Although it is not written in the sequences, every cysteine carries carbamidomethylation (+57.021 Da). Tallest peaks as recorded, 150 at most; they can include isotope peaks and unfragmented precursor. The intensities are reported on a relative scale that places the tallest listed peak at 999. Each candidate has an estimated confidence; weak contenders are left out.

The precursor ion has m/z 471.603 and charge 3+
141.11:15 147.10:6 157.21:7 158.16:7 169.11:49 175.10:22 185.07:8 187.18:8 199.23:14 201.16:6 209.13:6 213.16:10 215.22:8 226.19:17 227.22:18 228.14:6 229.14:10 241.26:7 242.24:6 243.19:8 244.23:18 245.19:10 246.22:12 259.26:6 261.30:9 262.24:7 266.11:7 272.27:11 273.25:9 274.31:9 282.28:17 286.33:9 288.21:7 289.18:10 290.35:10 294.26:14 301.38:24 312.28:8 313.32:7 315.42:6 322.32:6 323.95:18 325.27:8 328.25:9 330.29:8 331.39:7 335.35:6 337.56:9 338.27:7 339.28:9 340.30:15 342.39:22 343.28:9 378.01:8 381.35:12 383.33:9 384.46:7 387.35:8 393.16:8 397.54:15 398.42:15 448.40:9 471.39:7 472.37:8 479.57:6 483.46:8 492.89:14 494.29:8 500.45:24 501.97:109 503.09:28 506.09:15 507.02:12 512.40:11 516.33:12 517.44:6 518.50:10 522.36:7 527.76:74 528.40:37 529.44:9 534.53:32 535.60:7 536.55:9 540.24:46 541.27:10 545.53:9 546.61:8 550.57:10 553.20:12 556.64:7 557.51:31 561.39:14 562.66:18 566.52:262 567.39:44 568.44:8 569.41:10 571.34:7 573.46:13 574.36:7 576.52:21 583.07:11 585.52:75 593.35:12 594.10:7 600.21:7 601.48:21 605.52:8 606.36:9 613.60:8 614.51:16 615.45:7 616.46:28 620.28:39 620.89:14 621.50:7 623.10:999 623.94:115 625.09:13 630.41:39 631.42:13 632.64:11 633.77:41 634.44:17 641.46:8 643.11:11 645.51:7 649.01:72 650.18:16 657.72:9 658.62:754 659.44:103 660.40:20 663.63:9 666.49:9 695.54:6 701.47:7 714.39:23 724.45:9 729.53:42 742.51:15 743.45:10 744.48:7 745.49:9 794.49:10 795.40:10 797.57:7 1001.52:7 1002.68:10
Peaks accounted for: y(3) at 301.38; y(9)²⁺ at 501.97; y(10)²⁺ at 566.52; y(11)²⁺ at 623.10; y(12)²⁺ at 658.62; b(2) at 169.11; b(5) at 540.24; b(11)²⁺ at 585.52; b(12)²⁺ at 633.77; b(11)-H2O²⁺ at 576.52; b(5) M+1 at 541.27
Best hit: PAIEEGRVIFGPK
Conf.: 0.99
Modified residues: none
Chemical formula: C65H105N17O18
Theoretical neutral mass: 1411.7823 Da
Explained intensity: 55%
Bond coverage: 8 of 12
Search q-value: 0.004
From protein: Thiol:disulfide interchange protein (B9G79_14560, A0A1Z3NB67)
Protein's organism: Bdellovibrio bacteriovorus

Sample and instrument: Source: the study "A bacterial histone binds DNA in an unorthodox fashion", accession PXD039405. Conditions of this sample: organism: Bdellovibrio bacteriovorus; material: cells; extract: sucrose gradient top fraction (soluble cytosolic proteins); method: LTQ Orbitrap Velos, CID, 120 min stepped gradient. Protein cleavage by trypsin. How were the ions fragmented? By CID. MS2 resolution: low (0.5 m/z tolerance).